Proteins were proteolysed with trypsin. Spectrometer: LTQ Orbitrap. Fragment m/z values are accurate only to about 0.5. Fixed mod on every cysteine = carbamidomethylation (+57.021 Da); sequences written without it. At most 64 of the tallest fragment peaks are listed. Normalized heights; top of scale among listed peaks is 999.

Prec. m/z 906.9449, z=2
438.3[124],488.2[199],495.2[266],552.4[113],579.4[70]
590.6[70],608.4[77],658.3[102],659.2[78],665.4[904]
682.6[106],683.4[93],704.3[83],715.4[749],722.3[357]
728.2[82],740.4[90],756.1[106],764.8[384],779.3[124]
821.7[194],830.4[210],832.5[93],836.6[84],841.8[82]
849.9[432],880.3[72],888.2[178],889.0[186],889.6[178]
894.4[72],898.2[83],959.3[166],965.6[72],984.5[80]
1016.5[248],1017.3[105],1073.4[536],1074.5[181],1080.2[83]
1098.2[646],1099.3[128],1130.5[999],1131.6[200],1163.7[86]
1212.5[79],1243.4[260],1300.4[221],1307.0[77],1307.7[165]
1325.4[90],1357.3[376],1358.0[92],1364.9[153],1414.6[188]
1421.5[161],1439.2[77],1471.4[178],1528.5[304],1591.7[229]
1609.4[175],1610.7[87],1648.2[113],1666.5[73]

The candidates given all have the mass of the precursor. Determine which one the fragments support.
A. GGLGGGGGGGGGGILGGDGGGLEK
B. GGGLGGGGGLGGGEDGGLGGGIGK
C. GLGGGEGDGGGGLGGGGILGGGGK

GGGLGGGGGLGGGEDGGLGGGIGK, listed as B.

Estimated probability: 0.99
Identified fragments: 488.2 (y_6+), 658.3 (y_8+), 715.4 (y_9+), 830.4 (y_10+), 959.3 (y_11+), 1016.5 (y_12+), 1073.4 (y_13+), 1130.5 (y_14+), 1243.4 (y_15+), 1300.4 (y_16+), 1357.3 (y_17+), 1414.6 (y_18+), 1471.4 (y_19+), 1528.5 (y_20+), 764.8 (y_20++), 849.9 (y_22++), 740.4 (b_11+), 1098.2 (b_15+), 1212.5 (b_17+), 1325.4 (b_18+), 1666.5 (b_23+), 495.2 (b_8-H2O+), 722.3 (b_11-H2O+), 779.3 (b_12-H2O+), 1080.2 (b_15-H2O+), 1421.5 (b_20-H2O+), 1591.7 (b_22-H2O+), 1074.5 (y_13+ M+1), 1099.3 (b_15+ M+1), 1131.6 (y_14+ M+1)